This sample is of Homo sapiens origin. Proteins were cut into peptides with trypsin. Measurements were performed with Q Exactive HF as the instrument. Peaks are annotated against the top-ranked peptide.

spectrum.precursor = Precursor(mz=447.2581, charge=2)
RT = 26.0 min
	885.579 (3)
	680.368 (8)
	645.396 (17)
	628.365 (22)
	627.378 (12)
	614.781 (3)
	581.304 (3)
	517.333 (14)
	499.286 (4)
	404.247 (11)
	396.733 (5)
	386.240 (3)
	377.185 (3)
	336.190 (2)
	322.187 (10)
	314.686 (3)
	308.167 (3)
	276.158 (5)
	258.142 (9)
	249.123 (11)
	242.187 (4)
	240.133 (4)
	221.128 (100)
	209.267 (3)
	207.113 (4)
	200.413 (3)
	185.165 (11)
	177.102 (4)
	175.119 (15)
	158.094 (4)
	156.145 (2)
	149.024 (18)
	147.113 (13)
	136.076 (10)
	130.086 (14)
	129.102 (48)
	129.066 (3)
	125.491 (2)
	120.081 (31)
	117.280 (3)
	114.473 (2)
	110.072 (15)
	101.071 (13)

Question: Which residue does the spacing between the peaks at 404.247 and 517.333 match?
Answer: Difference 113.086, in line with leucine or isoleucine (L/I) (residue mass 113.084).

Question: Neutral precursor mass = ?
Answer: 892.502 Da, from (m/z − 1.00728) × 2.

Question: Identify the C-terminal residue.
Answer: Lysine [K].

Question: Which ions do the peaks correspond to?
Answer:
147.113,y1 +K
276.158,y2 +E
404.247,y3 +K
517.333,y4 +L
645.396,y5 +Q
396.733,y6++ +F
249.123,b2 +TF
377.185,b3 +Q
129.102,y1-H2O
130.086,y1-NH3
258.142,y2-H2O
386.240,y3-H2O
627.378,y5-H2O
628.365,y5-NH3
314.686,y5-NH3++
221.128,a2
242.187,internal LK
499.286,internal QLKE
101.071,Imm-Q
120.081,Imm-F

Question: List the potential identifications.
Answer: TFQLKEK (99%)

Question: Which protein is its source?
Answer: Mannosyl-oligosaccharide glucosidase (MOGS, Q13724), residues 375 to 381.